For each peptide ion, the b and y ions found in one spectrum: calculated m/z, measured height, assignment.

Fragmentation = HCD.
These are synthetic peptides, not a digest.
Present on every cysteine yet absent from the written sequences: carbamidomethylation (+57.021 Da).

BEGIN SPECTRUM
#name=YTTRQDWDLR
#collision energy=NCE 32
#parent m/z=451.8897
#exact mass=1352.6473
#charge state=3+
832.39:0.04 (y6+)
765.35:0.02 (b6+)
704.34:0.03 (y5+)
595.80:0.43 (y9++)
589.31:0.10 (y4+)
545.28:0.27 (y8++)
494.75:0.02 (y7++)
403.23:0.08 (y3+)
288.20:1.00 (y2+)
265.12:0.03 (b2+)
175.12:0.12 (y1+)
END SPECTRUM

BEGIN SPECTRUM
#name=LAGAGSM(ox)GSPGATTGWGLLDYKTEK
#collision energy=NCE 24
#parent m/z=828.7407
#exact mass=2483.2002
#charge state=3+
1232.56:0.33 (b15+)
1150.55:0.33 (y23++)
1086.52:0.50 (y21++)
1066.58:0.50 (y9+)
1058.01:0.17 (y20++)
1014.49:0.33 (y19++)
940.97:0.50 (y18++)
912.46:0.17 (y17++)
896.47:0.33 (y7+)
868.95:1.00 (y16++)
820.42:0.67 (y15++)
783.39:0.33 (y6+)
756.39:0.17 (y13++)
748.33:0.33 (b9+)
668.36:0.17 (y5+)
377.20:0.17 (y3+)
313.19:0.33 (b4+)
242.15:0.50 (b3+)
185.13:0.33 (b2+)
END SPECTRUM

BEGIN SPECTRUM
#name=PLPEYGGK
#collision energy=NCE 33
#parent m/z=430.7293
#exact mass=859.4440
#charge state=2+
763.40:0.08 (y7+)
650.31:1.00 (y6+)
553.26:0.17 (y5+)
424.22:0.60 (y4+)
382.20:0.01 (y7++)
325.66:0.16 (y6++)
261.16:0.23 (y3+)
211.14:0.17 (b2+)
204.13:0.09 (y2+)
147.11:0.14 (y1+)
END SPECTRUM

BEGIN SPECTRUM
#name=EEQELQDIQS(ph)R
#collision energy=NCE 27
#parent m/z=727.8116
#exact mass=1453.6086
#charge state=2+
1068.47:0.41 (y8+)
939.43:0.69 (y7+)
826.35:0.24 (y6+)
757.34:0.08 (b6+)
698.29:1.00 (y5+)
629.28:0.18 (b5+)
598.77:0.16 (y9++)
583.26:0.32 (y4+)
516.19:0.27 (b4+)
470.18:0.19 (y3+)
387.15:0.29 (b3+)
342.12:0.22 (y2+)
259.09:0.18 (b2+)
175.12:0.14 (y1+)
END SPECTRUM

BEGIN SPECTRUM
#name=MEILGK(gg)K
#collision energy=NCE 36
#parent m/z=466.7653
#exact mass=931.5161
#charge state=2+
801.48:0.19 (y6+)
672.44:0.45 (y5+)
559.36:0.73 (y4+)
446.27:0.79 (y3+)
389.25:0.45 (y2+)
374.17:0.12 (b3+)
261.09:1.00 (b2+)
147.11:0.11 (y1+)
END SPECTRUM

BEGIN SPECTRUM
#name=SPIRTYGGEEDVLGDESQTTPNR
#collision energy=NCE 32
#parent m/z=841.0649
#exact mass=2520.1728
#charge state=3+
1718.79:0.02 (b16+)
1589.74:0.03 (b15+)
1474.72:0.03 (b14+)
1431.67:0.02 (y13+)
1417.70:0.13 (b13+)
1316.64:0.02 (y12+)
1304.61:0.30 (b12+)
1217.58:0.43 (y11+)
1205.54:0.78 (b11+)
1104.49:1.00 (y10+)
1090.52:0.10 (b10+)
1068.49:0.02 (b20++)
1047.47:0.23 (y9+)
967.44:0.01 (b18++)
961.47:0.15 (b9+)
932.44:0.21 (y8+)
832.43:0.24 (b8+)
803.40:0.33 (y7+)
795.38:0.02 (b15++)
775.41:0.09 (b7+)
737.86:0.02 (b14++)
718.39:0.13 (b6+)
716.37:0.14 (y6+)
709.35:0.03 (b13++)
652.81:0.13 (b12++)
609.29:0.05 (y11++)
603.28:0.58 (b11++)
588.31:0.30 (y5+)
555.32:0.04 (b5+)
545.76:0.06 (b10++)
487.26:0.29 (y4+)
481.24:0.08 (b9++)
454.28:0.06 (b4+)
416.72:0.02 (b8++)
386.21:0.62 (y3+)
298.18:0.02 (b3+)
289.16:0.02 (y2+)
185.09:0.07 (b2+)
175.12:0.09 (y1+)
END SPECTRUM

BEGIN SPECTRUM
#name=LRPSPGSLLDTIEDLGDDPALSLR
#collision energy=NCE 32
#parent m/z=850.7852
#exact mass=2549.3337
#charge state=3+
1629.80:0.01 (y15+)
1494.78:0.07 (b14+)
1413.72:0.02 (y13+)
1379.75:0.03 (b13+)
1300.64:0.22 (y12+)
1250.71:0.06 (b12+)
1171.60:0.18 (y11+)
1137.63:0.16 (b11+)
1056.57:0.15 (y10+)
1036.58:0.19 (b10+)
943.48:0.72 (y9+)
921.55:0.18 (b9+)
886.46:0.16 (y8+)
808.47:0.25 (b8+)
804.44:0.02 (b15++)
771.44:0.21 (y7+)
747.89:0.09 (b14++)
695.38:0.11 (b7+)
690.38:0.03 (b13++)
656.41:1.00 (y6+)
625.86:0.04 (b12++)
608.35:0.03 (b6+)
569.32:0.32 (b11++)
559.36:0.04 (y5+)
528.79:0.02 (y10++)
518.79:0.09 (b10++)
488.32:0.06 (y4+)
461.28:0.08 (b9++)
454.28:0.08 (b4+)
404.74:0.06 (b8++)
375.24:0.19 (y3+)
348.20:0.01 (b7++)
328.71:0.04 (y6++)
288.20:0.05 (y2+)
270.19:0.15 (b2+)
175.12:0.07 (y1+)
END SPECTRUM